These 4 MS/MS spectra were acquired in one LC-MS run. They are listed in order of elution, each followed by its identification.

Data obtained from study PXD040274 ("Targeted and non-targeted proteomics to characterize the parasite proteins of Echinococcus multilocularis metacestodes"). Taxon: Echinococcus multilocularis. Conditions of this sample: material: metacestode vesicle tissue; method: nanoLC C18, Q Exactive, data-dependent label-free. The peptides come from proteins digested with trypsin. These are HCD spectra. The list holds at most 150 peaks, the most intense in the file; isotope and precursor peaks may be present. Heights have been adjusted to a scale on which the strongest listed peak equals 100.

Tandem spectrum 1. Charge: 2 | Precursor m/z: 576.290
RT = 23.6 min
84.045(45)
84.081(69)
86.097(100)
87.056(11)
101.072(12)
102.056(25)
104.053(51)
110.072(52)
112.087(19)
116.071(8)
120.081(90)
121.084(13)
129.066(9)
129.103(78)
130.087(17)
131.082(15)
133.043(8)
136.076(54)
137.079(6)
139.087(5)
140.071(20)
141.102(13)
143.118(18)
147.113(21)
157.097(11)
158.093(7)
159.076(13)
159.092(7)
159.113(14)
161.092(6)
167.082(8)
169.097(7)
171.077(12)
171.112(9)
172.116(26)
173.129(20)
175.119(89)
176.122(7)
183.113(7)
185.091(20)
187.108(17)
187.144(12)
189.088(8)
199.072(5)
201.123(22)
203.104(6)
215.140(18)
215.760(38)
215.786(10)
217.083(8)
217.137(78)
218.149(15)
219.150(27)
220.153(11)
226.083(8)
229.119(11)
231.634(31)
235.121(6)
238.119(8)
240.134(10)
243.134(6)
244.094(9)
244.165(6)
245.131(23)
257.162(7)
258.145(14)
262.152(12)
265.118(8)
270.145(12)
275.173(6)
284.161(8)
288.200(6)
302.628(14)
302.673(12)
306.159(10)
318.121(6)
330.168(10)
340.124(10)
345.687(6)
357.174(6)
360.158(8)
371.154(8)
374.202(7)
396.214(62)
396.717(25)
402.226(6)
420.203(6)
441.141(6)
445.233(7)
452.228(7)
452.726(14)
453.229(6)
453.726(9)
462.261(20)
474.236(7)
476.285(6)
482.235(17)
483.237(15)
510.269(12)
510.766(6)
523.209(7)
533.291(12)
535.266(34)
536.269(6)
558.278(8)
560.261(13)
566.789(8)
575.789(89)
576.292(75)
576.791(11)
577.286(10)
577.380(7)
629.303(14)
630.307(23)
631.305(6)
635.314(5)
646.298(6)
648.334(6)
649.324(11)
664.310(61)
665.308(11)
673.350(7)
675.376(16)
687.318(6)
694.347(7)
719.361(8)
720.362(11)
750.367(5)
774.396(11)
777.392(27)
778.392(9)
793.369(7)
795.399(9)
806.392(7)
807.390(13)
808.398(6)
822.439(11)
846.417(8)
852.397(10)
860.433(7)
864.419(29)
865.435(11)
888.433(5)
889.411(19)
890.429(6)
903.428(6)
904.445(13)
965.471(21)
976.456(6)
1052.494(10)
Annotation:
- 175.119: y1 +R
- 535.266: y4 +SLC[+57.0215]
- 664.310: y5 +E
- 777.392: y6 +I
- 864.419: y7 +S
- 965.471: y8 +T
- 1052.494: y9 +S
- 187.108: b2 +VS
- 158.093: y1-NH3
- 318.121: y2-NH3
- 646.298: y5-H2O
- 846.417: y7-H2O
- 474.236: y8-H2O(2+)
- 169.097: b2-H2O
- 270.145: b3-H2O
- 357.174: b4-H2O
- 159.113: a2
- 576.292: precursor(2+)
- 330.168: internal SIE
- 84.045: imm(E-H2O)
- 86.097: imm(L/I)
- 102.056: imm(E)
- 112.087: imm(R-NH3)
- 133.043: imm(C(cam))
- 176.122: y1 isotope
- 536.269: y4 isotope
- 576.791: precursor(2+) isotope
- 665.308: y5 isotope
- 778.392: y6 isotope
Peptide matches:
1) VSTSIESLC[+57.0215]R	99%

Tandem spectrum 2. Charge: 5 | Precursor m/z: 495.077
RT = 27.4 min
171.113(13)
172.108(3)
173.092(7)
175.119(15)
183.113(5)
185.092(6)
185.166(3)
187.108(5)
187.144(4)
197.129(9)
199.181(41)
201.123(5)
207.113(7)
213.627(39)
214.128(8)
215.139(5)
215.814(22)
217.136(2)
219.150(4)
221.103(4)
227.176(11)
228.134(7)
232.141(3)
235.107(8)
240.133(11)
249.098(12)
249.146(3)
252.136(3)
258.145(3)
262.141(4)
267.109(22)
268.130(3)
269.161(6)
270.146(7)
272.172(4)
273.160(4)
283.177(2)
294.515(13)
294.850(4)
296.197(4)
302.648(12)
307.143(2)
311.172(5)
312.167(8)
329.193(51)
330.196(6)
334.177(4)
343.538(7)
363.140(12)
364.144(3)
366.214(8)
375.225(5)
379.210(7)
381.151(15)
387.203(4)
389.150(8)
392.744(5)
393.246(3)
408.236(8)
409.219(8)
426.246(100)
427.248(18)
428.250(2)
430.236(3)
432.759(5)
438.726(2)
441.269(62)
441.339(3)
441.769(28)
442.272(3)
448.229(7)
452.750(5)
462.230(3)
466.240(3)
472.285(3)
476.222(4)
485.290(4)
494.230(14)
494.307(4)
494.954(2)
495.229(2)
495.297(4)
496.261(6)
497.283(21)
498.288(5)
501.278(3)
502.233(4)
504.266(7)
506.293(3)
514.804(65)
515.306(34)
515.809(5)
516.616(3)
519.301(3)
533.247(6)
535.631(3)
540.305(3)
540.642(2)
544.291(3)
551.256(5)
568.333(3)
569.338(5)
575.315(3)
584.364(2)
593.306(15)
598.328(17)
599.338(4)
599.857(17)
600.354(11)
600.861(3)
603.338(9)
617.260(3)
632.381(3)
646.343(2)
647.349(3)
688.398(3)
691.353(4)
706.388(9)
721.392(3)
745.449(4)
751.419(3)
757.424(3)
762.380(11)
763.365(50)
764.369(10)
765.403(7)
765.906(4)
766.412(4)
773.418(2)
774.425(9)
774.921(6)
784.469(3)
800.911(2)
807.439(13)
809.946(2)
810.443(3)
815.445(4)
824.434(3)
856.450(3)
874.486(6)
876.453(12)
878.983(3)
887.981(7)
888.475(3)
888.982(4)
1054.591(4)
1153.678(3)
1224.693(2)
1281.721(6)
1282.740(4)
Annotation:
- 175.119: y1 +R
- 232.141: y2 +G
- 329.193: y3 +P
- 426.246: y4 +P
- 213.627: y4(2+)
- 497.283: y5 +A
- 249.146: y5(2+)
- 598.328: y6 +T
- 267.109: b2 +EH
- 381.151: b3 +N
- 551.256: b5 +IG
- 774.425: b14(2+)
- 516.616: b14(3+)
- 887.981: b17(2+) +VAG
- 214.128: y2-H2O
- 312.167: y3-NH3
- 408.236: y4-H2O
- 409.219: y4-NH3
- 807.439: y9-H2O
- 249.098: b2-H2O
- 363.140: b3-H2O
- 476.222: b4-H2O
- 533.247: b5-H2O
- 815.445: b15-NH3(2+)
- 878.983: b17-H2O(2+)
- 228.134: internal VAG
- 240.133: internal GVT-H2O
- 252.136: internal PPG
- 258.145: internal GVT
- 270.146: internal TAP
- 296.197: internal PVV
- 334.177: internal VSF
- 330.196: y3 isotope
- 364.144: b3-H2O isotope
- 427.248: y4 isotope
- 428.250: y4 2nd isotope
- 498.288: y5 isotope
- 774.921: b14(2+) isotope
- 888.475: b17(2+) isotope
- 888.982: b17(2+) 2nd isotope
Peptide matches:
1) EHNIGPNKKPVVSFVAGVTAPPGR	90%
Likely co-fragmented peptide: LLC[+57.0215]VEIDK [z=2] - b2 227.176, y2 262.141, y3 375.225, b3 387.203, y4 504.266, y5 603.338, y6 763.365, y7 876.453

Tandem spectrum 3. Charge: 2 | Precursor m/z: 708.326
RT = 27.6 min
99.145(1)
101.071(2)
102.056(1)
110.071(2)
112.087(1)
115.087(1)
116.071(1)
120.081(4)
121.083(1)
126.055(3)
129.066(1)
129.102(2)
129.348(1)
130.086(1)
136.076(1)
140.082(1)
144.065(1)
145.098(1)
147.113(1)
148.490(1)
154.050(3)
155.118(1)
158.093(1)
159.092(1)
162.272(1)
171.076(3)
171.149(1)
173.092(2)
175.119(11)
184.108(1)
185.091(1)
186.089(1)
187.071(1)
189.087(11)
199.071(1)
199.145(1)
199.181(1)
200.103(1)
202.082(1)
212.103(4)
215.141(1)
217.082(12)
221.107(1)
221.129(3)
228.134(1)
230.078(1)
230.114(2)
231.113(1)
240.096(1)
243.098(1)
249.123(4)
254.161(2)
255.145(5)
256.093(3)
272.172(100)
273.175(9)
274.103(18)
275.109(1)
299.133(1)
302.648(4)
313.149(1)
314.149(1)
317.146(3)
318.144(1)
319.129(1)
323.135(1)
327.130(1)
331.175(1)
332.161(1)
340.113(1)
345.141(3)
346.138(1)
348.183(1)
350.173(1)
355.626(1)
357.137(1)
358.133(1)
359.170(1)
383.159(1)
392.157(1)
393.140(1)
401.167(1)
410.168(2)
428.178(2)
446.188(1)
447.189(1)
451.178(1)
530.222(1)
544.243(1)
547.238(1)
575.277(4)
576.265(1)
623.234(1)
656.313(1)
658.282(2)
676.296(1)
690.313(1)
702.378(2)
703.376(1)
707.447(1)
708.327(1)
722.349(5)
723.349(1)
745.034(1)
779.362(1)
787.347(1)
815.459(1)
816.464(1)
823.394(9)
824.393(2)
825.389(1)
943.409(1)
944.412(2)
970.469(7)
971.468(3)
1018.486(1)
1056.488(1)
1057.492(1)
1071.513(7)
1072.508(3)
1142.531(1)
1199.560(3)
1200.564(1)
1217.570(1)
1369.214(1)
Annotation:
- 175.119: y1 +R
- 272.172: y2 +P
- 575.277: y5 +TSD
- 722.349: y6 +F
- 823.394: y7 +T
- 970.469: y8 +F
- 1071.513: y9 +T
- 1199.560: y11 +GA
- 217.082: b2 +SE
- 274.103: b3 +G
- 345.141: b4 +A
- 446.188: b5 +T
- 158.093: y1-NH3
- 254.161: y2-H2O
- 255.145: y2-NH3
- 199.071: b2-H2O
- 256.093: b3-H2O
- 327.130: b4-H2O
- 428.178: b5-H2O
- 676.296: b7-H2O
- 189.087: a2
- 317.146: a4
- 708.327: precursor(2+)
- 101.071: internal GA-CO
- 129.066: internal GA
- 145.098: internal AT-CO
- 173.092: internal AT
- 187.071: internal EG
- 212.103: internal GAT-H2O
- 221.129: internal TF-CO
- 230.114: internal GAT
- 231.113: internal TF-H2O
- 249.123: internal TF
- 332.161: internal TFT-H2O
- 350.173: internal TFT
- 401.167: internal TSDP
- 102.056: imm(E)
- 112.087: imm(R-NH3)
- 120.081: imm(F)
- 121.083: imm(F) isotope
- 273.175: y2 isotope
- 275.109: b3 isotope
- 447.189: b5 isotope
- 723.349: y6 isotope
- 824.393: y7 isotope
- 825.389: y7 2nd isotope
- 971.468: y8 isotope
- 1072.508: y9 isotope
- 1200.564: y11 isotope
Peptide matches:
1) SEGATFTFTSDPR	99%

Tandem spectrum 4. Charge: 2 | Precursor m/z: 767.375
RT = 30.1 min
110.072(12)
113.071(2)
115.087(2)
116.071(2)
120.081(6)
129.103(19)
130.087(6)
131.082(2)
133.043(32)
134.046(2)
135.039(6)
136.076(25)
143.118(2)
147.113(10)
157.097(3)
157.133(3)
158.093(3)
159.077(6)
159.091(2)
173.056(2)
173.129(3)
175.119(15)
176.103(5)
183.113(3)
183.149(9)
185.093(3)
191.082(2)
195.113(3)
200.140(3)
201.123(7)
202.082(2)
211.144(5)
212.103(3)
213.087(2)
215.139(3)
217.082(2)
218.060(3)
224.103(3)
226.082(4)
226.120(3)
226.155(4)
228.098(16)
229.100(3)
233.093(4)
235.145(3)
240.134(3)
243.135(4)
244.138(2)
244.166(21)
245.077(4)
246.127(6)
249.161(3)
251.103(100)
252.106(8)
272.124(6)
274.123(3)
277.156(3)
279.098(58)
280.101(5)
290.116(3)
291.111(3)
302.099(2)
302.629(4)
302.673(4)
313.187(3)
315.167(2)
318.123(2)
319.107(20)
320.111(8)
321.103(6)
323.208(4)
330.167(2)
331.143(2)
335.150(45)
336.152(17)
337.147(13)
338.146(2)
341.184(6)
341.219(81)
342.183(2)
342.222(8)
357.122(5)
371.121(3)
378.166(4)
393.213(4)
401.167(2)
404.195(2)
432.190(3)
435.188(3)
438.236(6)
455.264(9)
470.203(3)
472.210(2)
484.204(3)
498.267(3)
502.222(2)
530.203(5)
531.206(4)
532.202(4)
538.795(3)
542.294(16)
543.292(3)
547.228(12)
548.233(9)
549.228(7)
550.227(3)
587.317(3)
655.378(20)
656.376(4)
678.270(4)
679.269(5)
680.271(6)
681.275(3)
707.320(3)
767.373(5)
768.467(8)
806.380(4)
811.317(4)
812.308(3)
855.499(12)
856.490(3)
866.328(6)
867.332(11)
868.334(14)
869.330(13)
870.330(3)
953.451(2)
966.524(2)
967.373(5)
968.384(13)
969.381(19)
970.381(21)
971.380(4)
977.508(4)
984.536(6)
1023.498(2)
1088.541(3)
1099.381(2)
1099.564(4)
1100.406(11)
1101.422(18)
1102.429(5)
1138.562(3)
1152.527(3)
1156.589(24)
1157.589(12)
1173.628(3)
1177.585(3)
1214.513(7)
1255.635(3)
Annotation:
- 147.113: y1 +K
- 244.166: y2 +P
- 341.219: y3 +P
- 455.264: y4 +N
- 542.294: y5 +S
- 655.378: y6 +L
- 855.499: y8 +SI
- 984.536: y9 +E
- 1099.564: y10 +D
- 1156.589: y11 +G
- 279.098: b2 +DY
- 378.166: b3 +V
- 435.188: b4 +G
- 129.103: y1-H2O
- 130.087: y1-NH3
- 226.155: y2-H2O
- 323.208: y3-H2O
- 438.236: y4-NH3
- 966.524: y9-H2O
- 532.202: b5-H2O
- 251.103: a2
- 767.373: precursor(2+)
- 157.097: internal VG
- 173.056: internal GD
- 173.129: internal SI-CO
- 183.113: internal SI-H2O
- 195.113: internal PP
- 201.123: internal SI
- 202.082: internal SN
- 212.103: internal NP
- 217.082: internal ES
- 245.077: internal DE
- 272.124: internal VGD
- 302.099: internal GDE
- 315.167: internal LSN
- 330.167: internal ESI
- 401.167: internal VGDE
- 136.076: imm(Y)
- 252.106: a2 isotope
- 280.101: b2 isotope
- 342.222: y3 isotope
- 656.376: y6 isotope
- 1157.589: y11 isotope
Peptide matches:
1) DYVGDESILSNPPK	99%